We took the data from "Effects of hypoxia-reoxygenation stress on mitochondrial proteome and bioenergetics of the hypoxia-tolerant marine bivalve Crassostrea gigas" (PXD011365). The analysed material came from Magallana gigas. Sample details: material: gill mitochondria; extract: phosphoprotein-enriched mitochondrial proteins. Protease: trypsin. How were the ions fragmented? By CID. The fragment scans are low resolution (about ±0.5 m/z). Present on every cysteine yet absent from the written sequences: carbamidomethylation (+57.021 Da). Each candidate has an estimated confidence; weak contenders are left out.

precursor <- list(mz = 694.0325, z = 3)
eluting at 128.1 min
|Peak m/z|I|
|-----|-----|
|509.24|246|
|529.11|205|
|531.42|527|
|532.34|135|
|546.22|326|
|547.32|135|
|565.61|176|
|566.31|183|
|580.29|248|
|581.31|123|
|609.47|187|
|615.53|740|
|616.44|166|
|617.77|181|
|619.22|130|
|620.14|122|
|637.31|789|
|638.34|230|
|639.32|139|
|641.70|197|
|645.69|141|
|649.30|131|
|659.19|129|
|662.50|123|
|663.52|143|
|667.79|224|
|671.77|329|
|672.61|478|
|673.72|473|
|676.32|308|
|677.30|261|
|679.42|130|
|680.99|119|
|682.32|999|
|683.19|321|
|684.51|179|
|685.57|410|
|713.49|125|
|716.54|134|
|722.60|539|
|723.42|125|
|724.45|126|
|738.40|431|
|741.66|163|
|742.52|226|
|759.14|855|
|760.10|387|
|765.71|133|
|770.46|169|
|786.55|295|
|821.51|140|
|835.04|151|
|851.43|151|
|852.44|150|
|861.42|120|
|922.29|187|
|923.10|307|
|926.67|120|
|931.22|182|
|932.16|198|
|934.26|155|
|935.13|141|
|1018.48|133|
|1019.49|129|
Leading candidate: FANNVGIDSVLVLTGANTM[+15.9949]K (prob. 90%)
Chemical formula: C90H150N24O30S; Calculated monoisotopic mass: 2079.0670 Da; Intensity explained: 29%; Bonds covered: 6 of 19; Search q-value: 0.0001; Taxon: Magallana gigas; Precursor neutral mass: 2079.076 Da; Order taken from the database: F1-V5, G6-V12, N17-K20
Fragment ions: 509.24 -> y4; 546.22 -> b5; 547.32 -> b5 13C; 580.29 -> y5; 581.31 -> y5 13C; 615.53 -> b12²⁺; 637.31 -> y6; 638.34 -> y6 13C; 671.77 -> b13²⁺; 722.60 -> b14²⁺; 738.40 -> y7; 786.55 -> b16²⁺; 851.43 -> y8